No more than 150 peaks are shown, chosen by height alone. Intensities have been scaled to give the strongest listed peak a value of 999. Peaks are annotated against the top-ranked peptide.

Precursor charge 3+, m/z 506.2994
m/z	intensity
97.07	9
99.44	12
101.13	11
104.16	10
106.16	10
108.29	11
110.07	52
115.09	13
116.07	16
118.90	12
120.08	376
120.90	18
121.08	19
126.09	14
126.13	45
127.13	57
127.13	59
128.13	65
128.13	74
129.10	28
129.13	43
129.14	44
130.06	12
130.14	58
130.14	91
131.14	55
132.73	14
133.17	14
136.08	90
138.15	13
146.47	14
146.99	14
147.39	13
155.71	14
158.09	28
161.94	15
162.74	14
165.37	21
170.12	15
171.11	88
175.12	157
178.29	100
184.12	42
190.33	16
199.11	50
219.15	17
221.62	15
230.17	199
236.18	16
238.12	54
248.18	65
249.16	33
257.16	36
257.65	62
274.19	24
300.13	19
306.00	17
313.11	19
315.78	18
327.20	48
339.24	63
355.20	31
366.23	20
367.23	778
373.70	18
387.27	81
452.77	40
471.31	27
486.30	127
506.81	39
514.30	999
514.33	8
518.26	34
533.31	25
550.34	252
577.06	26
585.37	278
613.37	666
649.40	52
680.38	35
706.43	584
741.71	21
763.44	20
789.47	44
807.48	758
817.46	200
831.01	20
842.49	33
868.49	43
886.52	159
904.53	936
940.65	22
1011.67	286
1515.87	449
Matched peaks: y1 +R 175.12, y2 +V 274.19, y3 +I 387.27, y4 +Y 550.34, y5 +V 649.40, y6 +G 706.43, y7 +T 807.48, y8 +P 904.53, y8(2+) 452.77, b1 +(tmt)-H 367.23, b1(2+) 184.12, b2 +F 514.30, b2(2+) 257.65, b3 +V 613.37, b6 +PTG 868.49, y1-17 158.09, y2-17 257.16, y4-17 533.31, y7-18 789.47, y8-18 886.52, a1 339.24, a2 486.30, a3 585.37, int(PT-28) 171.11, int(PT) 199.11, int(VPTG) 355.20, int(PTGVY) 518.26, immonium H 110.07, immonium F 120.08, immonium Y 136.08, cleaved tag 230.17, tag reporter 126.13, tag reporter 127.13, tag reporter 127.13, tag reporter 128.13, tag reporter 128.13, tag reporter 129.13, tag reporter 129.14, tag reporter 130.14, tag reporter 130.14, tag reporter 131.14, immonium F iso1 121.08
Interpretation: (tmt)-HFVPTGVYIVR - confident
Formula: C70[13C]4H114N17[15N]O16 | Monoisotopic mass: 1515.8765 Da | Error: -0.1 ppm | From protein: Cap-specific mRNA (nucleoside-2'-O-)-methyltransferase 1 (Cmtr1, Q9DBC3) | Location: 741-751 | Observed mass: 1515.876 Da

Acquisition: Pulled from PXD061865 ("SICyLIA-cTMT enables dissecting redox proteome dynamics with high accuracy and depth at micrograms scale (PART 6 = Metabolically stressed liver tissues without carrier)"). Taxon: Mus musculus. Proteolysis: trypsin. The instrument used was Orbitrap Fusion Lumos. The software merged each recognised isotope cluster into one peak at charge 1.